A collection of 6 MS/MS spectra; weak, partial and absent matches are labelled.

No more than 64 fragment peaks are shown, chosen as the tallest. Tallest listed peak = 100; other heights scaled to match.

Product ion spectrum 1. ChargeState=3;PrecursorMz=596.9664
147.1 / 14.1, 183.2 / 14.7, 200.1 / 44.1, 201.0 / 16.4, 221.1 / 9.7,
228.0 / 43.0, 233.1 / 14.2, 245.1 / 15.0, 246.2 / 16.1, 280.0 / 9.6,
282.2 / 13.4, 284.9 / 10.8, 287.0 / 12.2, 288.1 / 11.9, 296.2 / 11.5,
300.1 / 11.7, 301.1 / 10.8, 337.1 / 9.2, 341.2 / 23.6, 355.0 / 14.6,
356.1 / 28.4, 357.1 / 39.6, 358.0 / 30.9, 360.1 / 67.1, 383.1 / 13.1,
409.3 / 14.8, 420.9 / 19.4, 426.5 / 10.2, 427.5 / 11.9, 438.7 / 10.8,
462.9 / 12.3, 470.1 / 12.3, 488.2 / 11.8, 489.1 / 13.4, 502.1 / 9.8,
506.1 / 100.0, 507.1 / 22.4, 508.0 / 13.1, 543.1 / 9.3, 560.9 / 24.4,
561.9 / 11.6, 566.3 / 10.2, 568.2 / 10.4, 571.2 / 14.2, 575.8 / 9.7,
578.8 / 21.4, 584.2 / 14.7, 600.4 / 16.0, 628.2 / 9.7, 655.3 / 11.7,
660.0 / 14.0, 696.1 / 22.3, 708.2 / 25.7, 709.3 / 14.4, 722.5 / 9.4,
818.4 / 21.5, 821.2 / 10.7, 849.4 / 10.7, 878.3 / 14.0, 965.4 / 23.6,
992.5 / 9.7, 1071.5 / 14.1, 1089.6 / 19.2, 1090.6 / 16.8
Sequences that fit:
- NLIPM(ox)DPNGLSDPYVK (prob. 0.99)
PTMs: oxidation on M5
Formula: C79H125N19O26S
Intensity explained: 34%
Measured neutral mass: 1787.877 Da
Order not shown by the fragments: N1-L2, P4-D6, G9-L10, S11-D12
Fragment ions:
- 147.1: y1
- 200.1: a2
- 228.0: b2
- 246.2: y2
- 341.2: b3
- 409.3: y3
- 506.1: y4
- 507.1: y4+i
- 568.2: b5-17
- 708.2: y6
- 709.3: y6+i
- 878.3: y8
- 992.5: y9
- 1089.6: y10
- 1090.6: y10+i

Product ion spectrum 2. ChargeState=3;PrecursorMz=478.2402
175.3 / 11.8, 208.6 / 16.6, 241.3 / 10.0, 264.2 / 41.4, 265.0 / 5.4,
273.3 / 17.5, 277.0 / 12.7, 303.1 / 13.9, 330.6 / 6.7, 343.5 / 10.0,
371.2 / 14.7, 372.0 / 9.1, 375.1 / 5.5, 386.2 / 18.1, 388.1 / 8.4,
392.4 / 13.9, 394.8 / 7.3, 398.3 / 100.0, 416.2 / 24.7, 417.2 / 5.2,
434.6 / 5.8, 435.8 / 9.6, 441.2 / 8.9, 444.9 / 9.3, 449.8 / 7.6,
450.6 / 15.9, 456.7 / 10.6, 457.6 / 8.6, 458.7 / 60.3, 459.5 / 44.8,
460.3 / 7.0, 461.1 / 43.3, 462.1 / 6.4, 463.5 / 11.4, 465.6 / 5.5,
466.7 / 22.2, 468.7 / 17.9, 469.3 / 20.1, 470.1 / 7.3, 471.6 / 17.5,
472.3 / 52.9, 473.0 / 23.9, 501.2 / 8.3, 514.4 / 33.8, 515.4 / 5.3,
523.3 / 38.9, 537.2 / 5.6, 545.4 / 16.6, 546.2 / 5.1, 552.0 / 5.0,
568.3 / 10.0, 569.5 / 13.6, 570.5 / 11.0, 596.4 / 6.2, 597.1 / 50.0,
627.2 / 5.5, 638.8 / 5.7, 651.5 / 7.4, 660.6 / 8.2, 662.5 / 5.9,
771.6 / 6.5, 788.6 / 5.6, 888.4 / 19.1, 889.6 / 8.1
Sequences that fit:
- (-nh3)-QEFEKQDELKR (prob. 0.99)
PTMs: ammonia loss on the N-terminus
Formula: C62H97N17O22
Intensity explained: 49%
Measured neutral mass: 1431.699 Da
Order not shown by the fragments: Q1-E2
Fragment ions:
- 175.3: y1
- 273.3: y4^2
- 303.1: y2
- 330.6: y5^2
- 371.2: b3-17
- 388.1: b3
- 394.8: y6^2
- 398.3: y3-18 or y9^3
- 416.2: y3
- 417.2: y3+i
- 444.9: b7^2
- 449.8: y7-18^2
- 458.7: y7^2
- 472.3: parent-18^3
- 514.4: y8-18^2
- 523.3: y8^2
- 545.4: y4
- 597.1: y9^2
- 627.2: b5-18
- 788.6: y6
- 888.4: b7
- 889.6: b7+i

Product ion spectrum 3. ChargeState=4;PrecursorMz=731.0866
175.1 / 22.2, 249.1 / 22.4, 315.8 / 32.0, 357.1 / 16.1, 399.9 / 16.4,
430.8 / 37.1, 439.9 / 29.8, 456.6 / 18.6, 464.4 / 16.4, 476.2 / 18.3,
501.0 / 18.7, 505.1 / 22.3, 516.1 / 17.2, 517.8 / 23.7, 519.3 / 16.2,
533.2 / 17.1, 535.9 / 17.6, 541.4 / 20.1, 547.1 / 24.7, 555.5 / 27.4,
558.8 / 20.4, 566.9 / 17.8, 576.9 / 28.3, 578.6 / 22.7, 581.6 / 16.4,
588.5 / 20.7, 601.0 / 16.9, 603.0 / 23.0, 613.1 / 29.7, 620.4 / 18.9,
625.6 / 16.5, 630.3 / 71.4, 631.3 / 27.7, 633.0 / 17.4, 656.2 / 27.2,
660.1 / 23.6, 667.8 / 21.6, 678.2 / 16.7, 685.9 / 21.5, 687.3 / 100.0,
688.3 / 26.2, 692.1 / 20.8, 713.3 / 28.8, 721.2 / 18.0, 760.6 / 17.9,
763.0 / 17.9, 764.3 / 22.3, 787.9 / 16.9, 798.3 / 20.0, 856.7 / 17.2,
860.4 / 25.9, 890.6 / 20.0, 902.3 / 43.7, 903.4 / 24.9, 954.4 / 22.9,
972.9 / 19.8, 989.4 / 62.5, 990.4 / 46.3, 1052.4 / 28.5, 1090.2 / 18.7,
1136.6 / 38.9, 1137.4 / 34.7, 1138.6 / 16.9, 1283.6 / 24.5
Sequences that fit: unassigned
Measured neutral mass: 2920.317 Da

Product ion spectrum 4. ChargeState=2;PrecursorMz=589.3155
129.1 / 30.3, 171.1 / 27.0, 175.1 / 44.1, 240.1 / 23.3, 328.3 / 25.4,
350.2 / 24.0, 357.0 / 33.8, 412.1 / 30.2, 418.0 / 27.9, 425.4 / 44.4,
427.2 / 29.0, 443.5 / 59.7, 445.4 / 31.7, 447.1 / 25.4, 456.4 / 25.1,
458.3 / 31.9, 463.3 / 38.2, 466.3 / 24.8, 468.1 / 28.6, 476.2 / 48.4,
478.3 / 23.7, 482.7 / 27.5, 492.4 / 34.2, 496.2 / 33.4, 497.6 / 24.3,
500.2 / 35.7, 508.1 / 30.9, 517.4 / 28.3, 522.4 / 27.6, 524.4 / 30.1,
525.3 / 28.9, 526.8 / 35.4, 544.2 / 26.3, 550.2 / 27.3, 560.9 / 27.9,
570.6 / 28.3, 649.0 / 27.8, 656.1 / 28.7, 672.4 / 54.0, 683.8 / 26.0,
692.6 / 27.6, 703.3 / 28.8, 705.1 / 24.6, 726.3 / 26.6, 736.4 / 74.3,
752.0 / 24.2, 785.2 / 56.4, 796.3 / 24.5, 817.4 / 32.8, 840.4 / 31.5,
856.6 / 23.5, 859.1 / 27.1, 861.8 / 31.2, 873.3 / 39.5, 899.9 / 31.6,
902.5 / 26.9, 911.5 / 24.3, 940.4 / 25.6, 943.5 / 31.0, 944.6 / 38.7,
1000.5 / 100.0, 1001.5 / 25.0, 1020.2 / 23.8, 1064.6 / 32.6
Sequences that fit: no confident match
Measured neutral mass: 1176.616 Da

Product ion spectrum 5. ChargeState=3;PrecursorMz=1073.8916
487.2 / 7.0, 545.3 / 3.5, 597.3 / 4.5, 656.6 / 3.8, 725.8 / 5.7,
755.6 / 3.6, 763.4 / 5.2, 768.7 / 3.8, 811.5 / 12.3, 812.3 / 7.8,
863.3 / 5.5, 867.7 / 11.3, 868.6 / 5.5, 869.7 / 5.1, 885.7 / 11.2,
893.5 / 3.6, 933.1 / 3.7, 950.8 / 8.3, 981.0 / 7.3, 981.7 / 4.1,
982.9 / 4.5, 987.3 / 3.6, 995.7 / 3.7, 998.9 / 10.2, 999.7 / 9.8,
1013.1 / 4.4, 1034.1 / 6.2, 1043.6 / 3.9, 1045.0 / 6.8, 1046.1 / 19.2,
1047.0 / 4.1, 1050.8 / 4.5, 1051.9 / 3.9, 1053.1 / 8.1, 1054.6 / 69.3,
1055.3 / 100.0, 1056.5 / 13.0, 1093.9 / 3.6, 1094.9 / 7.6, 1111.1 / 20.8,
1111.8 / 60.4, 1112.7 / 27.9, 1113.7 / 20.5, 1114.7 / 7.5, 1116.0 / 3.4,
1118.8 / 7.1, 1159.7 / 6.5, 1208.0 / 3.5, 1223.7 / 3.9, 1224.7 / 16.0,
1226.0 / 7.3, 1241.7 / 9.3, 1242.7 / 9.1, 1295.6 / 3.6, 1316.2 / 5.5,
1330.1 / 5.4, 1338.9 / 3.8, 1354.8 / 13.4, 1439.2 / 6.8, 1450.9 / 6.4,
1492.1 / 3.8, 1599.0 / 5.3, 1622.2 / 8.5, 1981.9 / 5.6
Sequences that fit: no peptide assigned
Measured neutral mass: 3218.653 Da

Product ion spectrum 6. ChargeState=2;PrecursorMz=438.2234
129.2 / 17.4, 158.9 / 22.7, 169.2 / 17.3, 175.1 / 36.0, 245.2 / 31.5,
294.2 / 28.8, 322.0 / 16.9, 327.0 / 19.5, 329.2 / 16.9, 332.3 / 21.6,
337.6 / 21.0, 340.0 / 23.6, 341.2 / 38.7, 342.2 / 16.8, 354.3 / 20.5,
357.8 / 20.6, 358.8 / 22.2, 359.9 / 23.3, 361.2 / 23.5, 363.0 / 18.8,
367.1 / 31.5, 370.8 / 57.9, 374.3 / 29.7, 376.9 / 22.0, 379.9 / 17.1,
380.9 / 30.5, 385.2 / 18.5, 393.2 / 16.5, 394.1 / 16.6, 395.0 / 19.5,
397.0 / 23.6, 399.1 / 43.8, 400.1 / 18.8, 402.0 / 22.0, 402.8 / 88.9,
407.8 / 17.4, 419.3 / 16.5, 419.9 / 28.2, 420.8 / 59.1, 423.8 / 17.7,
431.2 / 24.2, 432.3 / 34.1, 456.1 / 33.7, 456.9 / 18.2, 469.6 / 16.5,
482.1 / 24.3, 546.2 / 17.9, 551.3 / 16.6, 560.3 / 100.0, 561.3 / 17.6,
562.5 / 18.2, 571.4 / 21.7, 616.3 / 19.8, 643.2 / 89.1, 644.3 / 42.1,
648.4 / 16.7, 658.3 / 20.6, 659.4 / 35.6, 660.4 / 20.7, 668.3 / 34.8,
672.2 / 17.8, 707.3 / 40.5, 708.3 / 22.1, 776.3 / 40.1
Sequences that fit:
- APM(ox)GAGISR (prob. 0.98)
PTMs: oxidation on M3
Formula: C35H62N12O12S
Intensity explained: 21%
Measured neutral mass: 874.432 Da
Order not shown by the fragments: G4-A5, G6-S8
Fragment ions:
- 169.2: b2
- 175.1: y1
- 354.3: y7^2
- 402.8: y8^2
- 432.3: y4
- 560.3: y6
- 561.3: y6+i
- 707.3: y7
- 708.3: y7+i

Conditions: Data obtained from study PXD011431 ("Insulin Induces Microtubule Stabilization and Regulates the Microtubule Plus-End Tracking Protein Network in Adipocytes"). Organisms in this study: Rattus norvegicus and Mus musculus. Immunoprecipitation, SDS-PAGE with Coomassie stain; interactome lanes cut into seven slices or single protein bands excised; in-gel trypsin digestion, C18 desalting; LC-MS/MS on Orbitrap Elite and Orbitrap Fusion Lumos. Fragment masses are of low resolution, good to about 0.5 m/z.